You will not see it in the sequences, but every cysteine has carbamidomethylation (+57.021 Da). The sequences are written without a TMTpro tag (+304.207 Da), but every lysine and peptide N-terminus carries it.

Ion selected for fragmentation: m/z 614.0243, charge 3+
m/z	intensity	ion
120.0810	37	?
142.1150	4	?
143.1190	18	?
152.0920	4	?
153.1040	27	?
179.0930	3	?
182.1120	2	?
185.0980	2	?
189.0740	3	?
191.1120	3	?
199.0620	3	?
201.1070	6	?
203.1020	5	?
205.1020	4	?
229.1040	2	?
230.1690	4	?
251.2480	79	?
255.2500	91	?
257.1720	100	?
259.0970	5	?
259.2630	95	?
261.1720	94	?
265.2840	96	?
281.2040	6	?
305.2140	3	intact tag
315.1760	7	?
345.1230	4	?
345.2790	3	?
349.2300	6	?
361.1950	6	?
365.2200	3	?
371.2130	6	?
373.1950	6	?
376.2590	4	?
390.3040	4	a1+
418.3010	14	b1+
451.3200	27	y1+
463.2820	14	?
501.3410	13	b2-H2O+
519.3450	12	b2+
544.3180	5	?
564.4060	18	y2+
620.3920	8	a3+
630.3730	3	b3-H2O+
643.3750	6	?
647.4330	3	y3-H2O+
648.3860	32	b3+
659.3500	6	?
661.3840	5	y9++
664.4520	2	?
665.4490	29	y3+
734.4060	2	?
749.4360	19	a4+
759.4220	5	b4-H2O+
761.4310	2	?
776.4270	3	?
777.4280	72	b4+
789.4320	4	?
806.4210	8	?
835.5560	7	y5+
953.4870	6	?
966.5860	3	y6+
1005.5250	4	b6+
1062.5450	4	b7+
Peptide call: ITEEPMGITLK
Match confidence: 90%
Modified residues: only the fixed ones
Chemical formula: C70[13C]14H144N14[15N]4O24S
Theoretical neutral mass: 1839.0673 Da
Mass error: -8.8 ppm
Intensity explained: 26%
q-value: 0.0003
Observed mass: 1839.051 Da
Order not shown by the fragments: none

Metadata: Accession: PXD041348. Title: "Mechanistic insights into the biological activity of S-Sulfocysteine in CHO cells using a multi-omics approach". Sample organism: Cricetulus griseus. Conditions of this sample: run type: fraction series; strain: CHO-K1 GS; material: cells; extract: tryptic peptides, high pH reversed-phase fraction; fraction: fraction 3. Enzymatic digestion was performed using trypsin. MS/MS acquired on timsTOF Pro.